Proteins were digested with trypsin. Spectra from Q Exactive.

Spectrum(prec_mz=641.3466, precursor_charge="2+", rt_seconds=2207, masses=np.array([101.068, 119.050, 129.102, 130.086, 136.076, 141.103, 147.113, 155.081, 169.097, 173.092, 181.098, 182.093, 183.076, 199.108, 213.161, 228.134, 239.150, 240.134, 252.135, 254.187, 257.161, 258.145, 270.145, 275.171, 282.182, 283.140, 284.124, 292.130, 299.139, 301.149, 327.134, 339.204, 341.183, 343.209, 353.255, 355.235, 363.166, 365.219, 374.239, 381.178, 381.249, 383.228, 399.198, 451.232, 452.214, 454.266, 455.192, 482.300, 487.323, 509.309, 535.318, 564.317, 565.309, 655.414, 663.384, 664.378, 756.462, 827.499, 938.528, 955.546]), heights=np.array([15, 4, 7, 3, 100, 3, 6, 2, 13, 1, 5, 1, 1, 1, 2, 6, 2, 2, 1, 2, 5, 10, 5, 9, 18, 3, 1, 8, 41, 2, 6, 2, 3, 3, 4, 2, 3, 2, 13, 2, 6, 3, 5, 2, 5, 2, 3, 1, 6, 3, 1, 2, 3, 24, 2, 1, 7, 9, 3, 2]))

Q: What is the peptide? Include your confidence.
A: YYQATPAIVQK
Est. probability: 99%

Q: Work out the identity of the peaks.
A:
mz,ion
129.102,y(1)-H2O
130.086,y(1)-NH3
136.076,imm Y
141.103,int. PA-CO
147.113,y(1)
155.081,int. AT-H2O
169.097,int. PA
173.092,int. AT
181.098,int. TP-H2O
199.108,int. TP
213.161,int. IV
228.134,int. VQ
252.135,int. ATP-H2O
257.161,y(2)-H2O
258.145,y(2)-NH3
270.145,int. ATP
275.171,y(2)
282.182,int. PAI
283.140,int. QAT-H2O
292.130,int. YQ
299.139,a(2)
301.149,int. QAT
327.134,b(2)
341.183,int. ATPA
363.166,int. YQA
374.239,y(3)
381.249,int. PAIV
383.228,int. TPAI
455.192,b(3)
487.323,y(4)
509.309,int. PAIVQ
655.414,y(6)
756.462,y(7)
827.499,y(8)
938.528,y(9)-NH3

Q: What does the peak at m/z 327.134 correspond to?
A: The peak at m/z 327.134 comes from b(2), that is, the first 2 residues (YY), charge 1+.

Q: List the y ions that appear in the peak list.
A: y1, y2, y3, y4, y6, y7 and y8.

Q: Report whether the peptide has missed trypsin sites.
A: No site was missed.